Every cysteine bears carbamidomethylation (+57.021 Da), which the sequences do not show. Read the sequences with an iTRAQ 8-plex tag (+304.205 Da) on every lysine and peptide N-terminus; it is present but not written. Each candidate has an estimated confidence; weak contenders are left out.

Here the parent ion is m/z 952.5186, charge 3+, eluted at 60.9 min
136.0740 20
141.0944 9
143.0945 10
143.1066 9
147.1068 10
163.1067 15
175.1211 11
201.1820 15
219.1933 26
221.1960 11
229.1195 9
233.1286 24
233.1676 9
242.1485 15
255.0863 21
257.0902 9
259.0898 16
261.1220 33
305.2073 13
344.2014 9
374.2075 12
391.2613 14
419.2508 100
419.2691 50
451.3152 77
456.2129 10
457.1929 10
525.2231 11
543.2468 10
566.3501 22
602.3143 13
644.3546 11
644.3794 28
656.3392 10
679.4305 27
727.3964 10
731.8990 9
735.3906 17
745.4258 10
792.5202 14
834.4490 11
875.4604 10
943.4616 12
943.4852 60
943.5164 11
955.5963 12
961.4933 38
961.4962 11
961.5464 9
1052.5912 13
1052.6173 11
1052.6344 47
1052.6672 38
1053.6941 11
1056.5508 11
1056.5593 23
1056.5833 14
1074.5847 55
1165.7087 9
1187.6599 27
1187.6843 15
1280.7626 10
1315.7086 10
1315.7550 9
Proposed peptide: NPQTESLLQFLDLPYLLDK (confident)
Elemental formula: C118[13C]14H211N29[15N]2O38
Precursor mass error: -21.1 ppm
Matched intensity: 56%
Protein: Lariat debranching enzyme C-terminal domain-containing protein (Ahy_B10g104641, A0A444X624)
Protein's organism: Arachis hypogaea
Observed mass: 2854.534 Da
Order not shown by the fragments: P2-Q3, E5-S6, F10-L11, P14-Y15
Peak annotations:
- 451.3152: y1
- 566.3501: y2
- 679.4305: y3
- 792.5202: y4
- 1052.6344: y6
- 1165.7087: y7
- 1280.7626: y8
- 419.2508: b1
- 644.3546: b3
- 745.4258: b4
- 961.4933: b6
- 1074.5847: b7
- 1187.6599: b8
- 1315.7086: b9
- 727.3964: b4-18
- 943.4852: b6-18
- 1056.5593: b7-18
- 391.2613: a1
- 229.1195: LD internal
- 233.1286: PY-28 internal
- 242.1485: LQ internal
- 261.1220: PY internal
- 374.2075: LPY internal
- 456.2129: PQTE internal
- 543.2468: PQTES internal
- 136.0740: imm Y

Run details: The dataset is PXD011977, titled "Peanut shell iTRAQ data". The biological source of the sample is Arachis hypogaea. Conditions of this sample: run type: fraction series; material: shell; extract: high-pH reversed-phase peptide fraction; itraq channels: mixed treatment conditions. Proteolysis: trypsin. The mass spectrometer was TripleTOF 5600.